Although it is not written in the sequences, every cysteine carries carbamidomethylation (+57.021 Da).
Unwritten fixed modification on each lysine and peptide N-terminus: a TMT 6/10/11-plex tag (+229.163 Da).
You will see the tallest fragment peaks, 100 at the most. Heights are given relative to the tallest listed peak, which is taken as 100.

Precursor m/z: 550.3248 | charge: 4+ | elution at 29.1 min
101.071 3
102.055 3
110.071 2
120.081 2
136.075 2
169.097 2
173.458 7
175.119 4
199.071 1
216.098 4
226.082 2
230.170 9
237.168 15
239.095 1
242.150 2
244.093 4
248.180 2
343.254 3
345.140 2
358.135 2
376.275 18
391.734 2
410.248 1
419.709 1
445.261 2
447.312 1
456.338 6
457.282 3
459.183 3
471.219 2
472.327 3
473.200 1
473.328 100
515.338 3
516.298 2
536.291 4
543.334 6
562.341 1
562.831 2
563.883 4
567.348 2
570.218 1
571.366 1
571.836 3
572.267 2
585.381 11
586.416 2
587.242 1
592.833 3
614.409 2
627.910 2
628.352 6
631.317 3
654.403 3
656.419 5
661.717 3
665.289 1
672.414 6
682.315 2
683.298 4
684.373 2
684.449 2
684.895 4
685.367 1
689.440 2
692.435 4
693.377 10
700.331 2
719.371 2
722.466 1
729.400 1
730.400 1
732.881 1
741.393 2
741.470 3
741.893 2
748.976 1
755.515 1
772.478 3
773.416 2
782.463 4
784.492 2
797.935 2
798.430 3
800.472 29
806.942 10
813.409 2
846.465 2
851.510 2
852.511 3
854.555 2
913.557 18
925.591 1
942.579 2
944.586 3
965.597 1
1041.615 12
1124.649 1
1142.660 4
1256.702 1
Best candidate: LIESQIQTNENLIPK
Confidence in the match: firm, 99%
Not ruled out: -
Mods: only the fixed ones
Theoretical neutral mass: 2197.2724 Da
Intensity explained: 61%
Bond coverage: 12 of 14
Protein: Transketolase-like protein 2 (TKTL2, Q9H0I9)
Taxon: Homo sapiens
Precursor neutral mass: 2197.270 Da
Fragment annotation: 473.328 (y2), 800.472 (b5), 913.557 (b6), 376.275 (y1), 237.168 (y2²⁺), 1041.615 (b7), 585.381 (b3), 230.170 (whole tag), 456.338 (b2), 672.414 (b4), 244.093 (int(NE)), 782.463 (b5-H2O), 216.098 (int(SQ)), 1142.660 (b8), 101.071 (Imm-Q), 654.403 (b4-H2O), 772.478 (a5), 102.055 (Imm-E), 459.183 (int(TNEN)), 343.254 (b1), 358.135 (int(NEN)), 345.140 (int(ESQ)), 471.219 (int(NENL)), 242.150 (int(QI)), 942.579 (y6), 586.416 (y3), 226.082 (int(NE-H2O)), 1124.649 (b8-H2O), 1256.702 (b9), 473.200 (int(QTNE))

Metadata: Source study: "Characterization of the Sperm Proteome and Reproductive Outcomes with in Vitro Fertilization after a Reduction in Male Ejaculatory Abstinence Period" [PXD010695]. Sample source (organism): Homo sapiens. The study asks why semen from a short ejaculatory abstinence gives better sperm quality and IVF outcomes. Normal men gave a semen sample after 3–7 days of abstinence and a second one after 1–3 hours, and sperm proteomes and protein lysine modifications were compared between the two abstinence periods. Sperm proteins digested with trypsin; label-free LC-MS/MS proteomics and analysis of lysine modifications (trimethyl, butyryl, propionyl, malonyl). Conditions of this sample: material: sperm from semen; clinical group: normal. Proteins were digested with trypsin. Instrument and fragmentation method: Orbitrap Fusion, HCD.